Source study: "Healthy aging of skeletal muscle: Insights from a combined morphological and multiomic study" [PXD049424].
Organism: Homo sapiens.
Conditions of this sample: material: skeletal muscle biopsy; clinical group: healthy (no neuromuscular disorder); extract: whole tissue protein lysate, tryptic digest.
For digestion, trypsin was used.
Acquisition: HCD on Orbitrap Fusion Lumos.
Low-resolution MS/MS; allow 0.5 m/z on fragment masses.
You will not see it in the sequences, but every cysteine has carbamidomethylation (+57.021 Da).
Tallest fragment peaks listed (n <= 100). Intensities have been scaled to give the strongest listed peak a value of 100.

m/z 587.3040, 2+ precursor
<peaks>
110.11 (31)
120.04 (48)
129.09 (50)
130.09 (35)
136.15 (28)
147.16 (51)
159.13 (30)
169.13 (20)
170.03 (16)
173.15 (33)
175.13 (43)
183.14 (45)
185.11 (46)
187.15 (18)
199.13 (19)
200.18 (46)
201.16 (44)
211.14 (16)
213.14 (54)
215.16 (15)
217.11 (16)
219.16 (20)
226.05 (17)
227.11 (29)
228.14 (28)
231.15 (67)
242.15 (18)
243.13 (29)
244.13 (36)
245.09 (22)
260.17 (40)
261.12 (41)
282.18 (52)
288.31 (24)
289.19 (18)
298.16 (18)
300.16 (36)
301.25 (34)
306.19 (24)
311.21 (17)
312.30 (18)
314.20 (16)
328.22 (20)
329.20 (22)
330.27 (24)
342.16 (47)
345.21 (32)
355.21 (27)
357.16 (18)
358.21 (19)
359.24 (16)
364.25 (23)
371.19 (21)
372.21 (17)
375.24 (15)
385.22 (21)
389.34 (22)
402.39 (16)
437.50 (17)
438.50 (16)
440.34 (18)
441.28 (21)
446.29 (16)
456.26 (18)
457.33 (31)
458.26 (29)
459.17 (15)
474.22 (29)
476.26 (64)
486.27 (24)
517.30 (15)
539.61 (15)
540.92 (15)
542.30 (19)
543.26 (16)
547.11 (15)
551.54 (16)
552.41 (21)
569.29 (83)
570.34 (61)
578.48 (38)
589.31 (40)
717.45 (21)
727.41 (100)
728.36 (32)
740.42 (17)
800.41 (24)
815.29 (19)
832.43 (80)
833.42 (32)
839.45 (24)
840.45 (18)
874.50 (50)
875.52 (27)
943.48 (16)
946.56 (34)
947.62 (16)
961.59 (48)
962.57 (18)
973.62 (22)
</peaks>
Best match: (fo)-ALEDQLSEIK
Estimated confidence: 85%
Other possibilities: something else, probability 15%
Molecular formula: C50H84N12O20
Monoisotopic mass: 1172.5925 Da
Observed mass: 1172.593 Da
Fragment assignments:
147.16 → y1
260.17 → y2
389.34 → y3
476.26 → y4
589.31 → y5
717.45 → y6
832.43 → y7
961.59 → y8
213.14 → b2
342.16 → b3
457.33 → b4
129.09 → y1-H2O
242.15 → y2-H2O
243.13 → y2-NH3
371.19 → y3-H2O
943.48 → y8-H2O
185.11 → a2
314.20 → a3
578.48 → p-H2O++
833.42 → y7 isotope
962.57 → y8 isotope